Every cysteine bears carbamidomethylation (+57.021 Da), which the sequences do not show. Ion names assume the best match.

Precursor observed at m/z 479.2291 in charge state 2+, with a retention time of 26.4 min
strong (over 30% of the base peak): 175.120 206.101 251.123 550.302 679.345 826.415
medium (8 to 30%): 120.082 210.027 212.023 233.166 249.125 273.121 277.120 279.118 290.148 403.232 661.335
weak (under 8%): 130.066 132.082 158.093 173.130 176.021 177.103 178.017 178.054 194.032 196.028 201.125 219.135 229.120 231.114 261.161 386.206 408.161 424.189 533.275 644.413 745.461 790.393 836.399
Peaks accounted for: 120.08 (imm F) | 158.09 (y1-17) | 175.12 (y1) | 201.13 (int ID-28) | 229.12 (int ID) | 233.17 (int FI-28) | 249.13 (int FE-28) | 251.12 (a2) | 261.16 (int FI) | 273.12 (y2-17) | 277.12 (int FE) | 279.12 (b2) | 290.15 (y2) | 386.21 (y3-17) | 403.23 (y3) | 408.16 (b3) | 424.19 (int FEF) | 533.28 (y4-17) | 550.30 (y4) | 661.34 (y5-18) | 679.35 (y5) | 826.42 (y6)
Best hit: MFEFIDR 0.99
Chemical formula: C44H64N10O12S
Monoisotopic mass: 956.4426 Da
Mass error: +1.1 ppm
Cleavages seen: 6 of 6
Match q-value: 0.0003
Protein: Large ribosomal subunit protein uL5 (rplE, Q1Q145)
Position in protein: 104-110
Species: Kuenenia stuttgartiensis
Observed mass: 956.444 Da
Order not shown by the fragments: none

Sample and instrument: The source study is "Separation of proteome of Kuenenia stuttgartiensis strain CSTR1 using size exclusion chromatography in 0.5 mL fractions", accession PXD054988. Material from Candidatus Kuenenia stuttgartensis was analysed. Protease: trypsin. Tandem mass spectra were obtained on Orbitrap Fusion by means of HCD fragmentation.